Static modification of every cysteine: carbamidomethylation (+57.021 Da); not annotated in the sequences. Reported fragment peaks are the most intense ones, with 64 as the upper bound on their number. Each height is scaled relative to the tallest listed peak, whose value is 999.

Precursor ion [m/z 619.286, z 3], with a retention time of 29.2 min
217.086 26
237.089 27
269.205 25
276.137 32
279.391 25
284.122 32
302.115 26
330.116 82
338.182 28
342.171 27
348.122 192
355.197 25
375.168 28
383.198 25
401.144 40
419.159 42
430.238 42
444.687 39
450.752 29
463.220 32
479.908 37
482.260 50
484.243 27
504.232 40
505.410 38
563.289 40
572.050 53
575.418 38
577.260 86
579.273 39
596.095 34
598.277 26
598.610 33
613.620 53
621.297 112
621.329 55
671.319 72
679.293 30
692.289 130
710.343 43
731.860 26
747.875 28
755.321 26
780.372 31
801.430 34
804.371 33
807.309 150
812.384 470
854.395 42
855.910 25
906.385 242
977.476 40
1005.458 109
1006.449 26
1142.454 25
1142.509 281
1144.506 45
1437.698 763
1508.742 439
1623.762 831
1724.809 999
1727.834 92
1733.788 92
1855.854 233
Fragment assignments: 284.12: internal-DAP; 330.12: b3-H2O+; 348.12: b3+; 401.14: b4-H2O+; 419.16: b4+; 444.69: y8-H2O++; 577.26: y5+; 613.62: parent-NH3+++; 621.30: y11++; 692.29: y6+; 710.34: y13-H2O++; 807.31: y7+; 812.38: y15++; 854.40: y16-NH3++; 906.39: y8+; 1005.46: y9+; 1142.51: y10+; 1437.70: y13+; 1508.74: y14+; 1623.76: y15+; 1724.81: y16+; 1855.85: parent+
Assignment: MTDAPVVHVVDDDESAR
Posterior probability: 0.99
Chemical formula: C76H122N22O30S
Calculated monoisotopic mass: 1854.8418 Da
Explained intensity: 78%
Cleavages seen: 11 of 16
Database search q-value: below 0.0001
From protein: Two-component response regulator FixJ (fixJ, A0A0H3C6K9)
Protein's organism: Caulobacter vibrioides
Residues the ladder does not order: P5-V6, D13-R17

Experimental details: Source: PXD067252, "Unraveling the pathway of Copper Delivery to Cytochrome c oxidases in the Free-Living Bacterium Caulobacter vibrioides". This one is from Caulobacter vibrioides NA1000. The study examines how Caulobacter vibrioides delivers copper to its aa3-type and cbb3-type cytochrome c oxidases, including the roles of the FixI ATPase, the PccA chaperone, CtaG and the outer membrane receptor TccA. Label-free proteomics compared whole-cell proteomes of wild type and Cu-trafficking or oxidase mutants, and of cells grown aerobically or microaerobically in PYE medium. Sample details: strain: NA1000; material: whole cells. Proteolysis: trypsin. The peptides were measured on timsTOF Pro.